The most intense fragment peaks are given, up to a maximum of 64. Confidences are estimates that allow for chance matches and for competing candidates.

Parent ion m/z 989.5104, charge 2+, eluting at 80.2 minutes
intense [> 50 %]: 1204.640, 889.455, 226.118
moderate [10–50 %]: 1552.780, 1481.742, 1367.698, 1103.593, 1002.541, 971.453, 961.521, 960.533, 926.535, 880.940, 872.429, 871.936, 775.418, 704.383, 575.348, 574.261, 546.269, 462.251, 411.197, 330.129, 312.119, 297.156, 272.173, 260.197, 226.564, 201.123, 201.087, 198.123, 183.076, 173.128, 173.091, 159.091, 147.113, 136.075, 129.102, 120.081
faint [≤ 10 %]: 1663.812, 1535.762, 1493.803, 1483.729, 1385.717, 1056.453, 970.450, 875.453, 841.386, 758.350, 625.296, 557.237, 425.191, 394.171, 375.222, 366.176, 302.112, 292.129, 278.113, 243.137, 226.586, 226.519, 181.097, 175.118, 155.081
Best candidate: SLPQANYTTINAELSDLK
P(correct): 99%
Mods: none
Molecular formula: C86H140N22O31
Theoretical neutral mass: 1977.0055 Da
Bond coverage: 14 of 17
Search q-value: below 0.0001
From protein: S-layer protein (Ferpe_0956, H9UC23)
Measured neutral mass: 1977.006 Da
Cleavage: one end was not made by the enzyme
Order taken from the database: S1-L2, P3-Q4, E13-L14
Labelled peaks: 147.11 is y1 +K; 260.20 is y2 +L; 375.22 is y3 +D; 462.25 is y4 +S; 704.38 is y6 +EL; 775.42 is y7 +A; 889.46 is y8 +N; 1002.54 is y9 +I; 1103.59 is y10 +T; 1204.64 is y11 +T; 1367.70 is y12 +Y; 1481.74 is y13 +N; 1552.78 is y14 +A; 201.12 is b2 +SL; 129.10 is y1-H2O; 872.43 is y8-NH3; 1535.76 is y14-NH3; 1663.81 is y15-NH3; 880.94 is y16-NH3(2+); 173.13 is a2; 173.09 is int. AE-CO; 183.08 is int. AE-H2O; 198.12 is int. PQ-CO; 201.09 is int. AE; 226.12 is int. PQ; 278.11 is int. NY; 297.16 is int. PQA; 411.20 is int. PQAN; 574.26 is int. PQANY; 136.08 is imm(Y)

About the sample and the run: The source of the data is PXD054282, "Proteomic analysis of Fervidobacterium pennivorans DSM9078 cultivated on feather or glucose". Sample: Fervidobacterium pennivorans DSM 9078. Sample details: strain: DSM 9078; genome: CP003260. Proteolytic enzyme: trypsin. Which instrument? Orbitrap Exploris 480.